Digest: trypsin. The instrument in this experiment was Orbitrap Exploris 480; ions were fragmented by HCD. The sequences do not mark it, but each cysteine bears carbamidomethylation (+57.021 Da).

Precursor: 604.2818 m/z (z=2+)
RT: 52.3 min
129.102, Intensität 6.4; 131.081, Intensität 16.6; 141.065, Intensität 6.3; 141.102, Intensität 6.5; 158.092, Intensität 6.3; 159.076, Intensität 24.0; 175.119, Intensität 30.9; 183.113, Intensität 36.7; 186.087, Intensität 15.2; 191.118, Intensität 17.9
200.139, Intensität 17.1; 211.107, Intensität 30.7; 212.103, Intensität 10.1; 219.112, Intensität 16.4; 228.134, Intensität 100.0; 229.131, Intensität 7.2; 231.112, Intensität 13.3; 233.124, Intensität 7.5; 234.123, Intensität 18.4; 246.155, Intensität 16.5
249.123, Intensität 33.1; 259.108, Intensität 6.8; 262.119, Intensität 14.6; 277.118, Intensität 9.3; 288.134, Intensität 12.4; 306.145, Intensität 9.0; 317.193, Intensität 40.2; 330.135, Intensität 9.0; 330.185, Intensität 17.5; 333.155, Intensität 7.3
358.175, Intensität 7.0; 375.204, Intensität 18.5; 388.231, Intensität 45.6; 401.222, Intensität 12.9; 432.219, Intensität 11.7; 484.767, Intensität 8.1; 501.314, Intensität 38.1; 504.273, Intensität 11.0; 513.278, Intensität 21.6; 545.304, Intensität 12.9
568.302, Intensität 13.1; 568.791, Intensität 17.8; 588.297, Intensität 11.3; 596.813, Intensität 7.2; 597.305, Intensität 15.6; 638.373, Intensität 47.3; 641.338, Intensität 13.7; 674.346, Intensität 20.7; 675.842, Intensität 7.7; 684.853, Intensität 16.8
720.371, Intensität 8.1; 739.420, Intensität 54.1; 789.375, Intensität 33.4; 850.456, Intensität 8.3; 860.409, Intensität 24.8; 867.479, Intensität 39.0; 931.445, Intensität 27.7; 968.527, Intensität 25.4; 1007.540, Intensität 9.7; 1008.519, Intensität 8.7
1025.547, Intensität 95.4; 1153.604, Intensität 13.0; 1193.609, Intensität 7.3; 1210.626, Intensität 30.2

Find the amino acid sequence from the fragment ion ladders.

Precursor m/z 604.2818, charge 2+, neutral mass 1206.549 Da.

y fragments, read from the C-terminus, starting with one water and one proton (19.018):
y1 175.119: +156.101 = R
y2 246.155: +71.036 = A
y3 317.193: +71.038 = A
y4 432.219: +115.026 = D
y5 545.304: +113.085 = L/I
y6 674.346: +129.042 = E
y7 789.375: +115.029 = D
y8 860.409: +71.034 = A
y9 931.445: +71.036 = A
Step from the final y ion to the whole peptide (MH+): 276.11 = a gap, perhaps E + F

So far the sequence reads (276.11 Da)AADELDAAR, with masses in place of the unread parts. Read L as L or I.

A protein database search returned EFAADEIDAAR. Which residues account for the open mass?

The gap of 276.11 is EF, calculated 276.111.
Peptide mass: 1206.552 Da (calculated).

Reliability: firm, 99%
Peak assignments: 158.092 = y1-17; 175.119 = y1; 229.131 = y2-17; 246.155 = y2; 249.123 = a2; 259.108 = b2-18; 277.118 = b2; 317.193 = y3; 432.219 = y4; 545.304 = y5; 674.346 = y6; 789.375 = y7; 860.409 = y8; 931.445 = y9